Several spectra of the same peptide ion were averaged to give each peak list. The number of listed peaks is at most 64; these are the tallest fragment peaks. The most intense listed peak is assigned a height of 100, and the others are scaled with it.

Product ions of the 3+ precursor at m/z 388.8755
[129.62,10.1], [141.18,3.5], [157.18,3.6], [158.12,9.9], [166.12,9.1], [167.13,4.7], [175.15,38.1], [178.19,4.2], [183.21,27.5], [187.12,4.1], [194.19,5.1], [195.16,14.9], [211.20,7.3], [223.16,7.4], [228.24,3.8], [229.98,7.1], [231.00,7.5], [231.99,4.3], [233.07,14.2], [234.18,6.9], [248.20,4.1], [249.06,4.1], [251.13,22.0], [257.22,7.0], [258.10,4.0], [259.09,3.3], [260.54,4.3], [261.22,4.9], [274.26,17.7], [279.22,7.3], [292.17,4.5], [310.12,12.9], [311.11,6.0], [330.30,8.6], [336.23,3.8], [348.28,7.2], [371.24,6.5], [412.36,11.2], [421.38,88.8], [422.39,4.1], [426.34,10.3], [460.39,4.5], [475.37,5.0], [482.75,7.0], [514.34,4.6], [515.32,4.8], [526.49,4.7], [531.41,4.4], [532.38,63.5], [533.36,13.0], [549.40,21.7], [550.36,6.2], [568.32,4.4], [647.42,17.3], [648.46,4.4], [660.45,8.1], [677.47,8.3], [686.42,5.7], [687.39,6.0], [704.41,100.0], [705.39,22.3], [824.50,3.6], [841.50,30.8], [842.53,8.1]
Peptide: LPIHGDGSNVR
Est. probability: 99%
Runners-up: none found
PTMs: none
Elemental formula: C49H81N17O16
Calculated mass: 1163.6047 Da
Intensity explained: 63%
Cleavages seen: 9 of 10
Stretches of unproven order: S8-N9
Assigned peaks: 704.41: y7, 421.38: y8++, 532.38: y5, 175.15: y1, 841.50: y8, 183.21: a2, 705.39: y7 iso1, 274.26: y2, 647.42: y6, 533.36: y5 iso1, 412.36: y8-H2O++, 158.12: y1-NH3, 842.53: y8 iso1, 211.20: b2, 257.22: y2-NH3, 371.24: y3-NH3, 687.39: y7-NH3, 686.42: y7-H2O, 475.37: y4, 526.49: y10++, 514.34: y5-H2O, 648.46: y6 iso1, 157.18: y1-H2O

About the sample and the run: Sample origin: Zea mays. The fragments were produced by HCD. Expect fragment mass errors of up to 0.5 m/z.